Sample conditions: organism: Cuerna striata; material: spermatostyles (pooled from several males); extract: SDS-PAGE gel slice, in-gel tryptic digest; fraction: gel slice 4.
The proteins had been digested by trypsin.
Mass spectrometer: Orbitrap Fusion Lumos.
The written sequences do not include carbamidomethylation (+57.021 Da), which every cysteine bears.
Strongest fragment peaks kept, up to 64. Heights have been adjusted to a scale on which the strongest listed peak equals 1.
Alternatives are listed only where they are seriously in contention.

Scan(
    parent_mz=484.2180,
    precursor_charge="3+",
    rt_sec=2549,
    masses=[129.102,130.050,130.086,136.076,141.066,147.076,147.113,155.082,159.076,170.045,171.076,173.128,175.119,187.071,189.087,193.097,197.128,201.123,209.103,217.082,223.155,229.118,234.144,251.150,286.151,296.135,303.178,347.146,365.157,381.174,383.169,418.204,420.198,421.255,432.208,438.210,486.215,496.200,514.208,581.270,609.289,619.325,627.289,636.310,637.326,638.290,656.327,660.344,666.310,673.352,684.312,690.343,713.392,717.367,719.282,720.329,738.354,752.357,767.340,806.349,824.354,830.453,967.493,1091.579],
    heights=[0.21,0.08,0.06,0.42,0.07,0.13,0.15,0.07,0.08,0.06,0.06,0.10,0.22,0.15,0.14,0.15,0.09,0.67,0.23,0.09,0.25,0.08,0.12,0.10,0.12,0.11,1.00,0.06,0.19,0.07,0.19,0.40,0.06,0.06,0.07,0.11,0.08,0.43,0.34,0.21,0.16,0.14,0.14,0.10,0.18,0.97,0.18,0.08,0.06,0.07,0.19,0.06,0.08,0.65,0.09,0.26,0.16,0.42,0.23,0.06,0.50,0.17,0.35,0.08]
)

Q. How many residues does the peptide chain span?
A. Its length is 13 residues.

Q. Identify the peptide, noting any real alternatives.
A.
#1 AHSSM[Oxidation]LGEGFDQR (confidence 99%)

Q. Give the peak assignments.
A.
175.119  y1
303.178  y2
418.204  y3
209.103  b2
296.135  b3
383.169  b4
286.151  y2-NH3
365.157  b4-H2O
636.310  b7-CH4SO

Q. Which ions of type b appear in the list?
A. b2, b3 and b4.

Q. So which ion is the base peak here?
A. mz=303.178; ion=y2; description=the last 2 residues (QR), charge 1+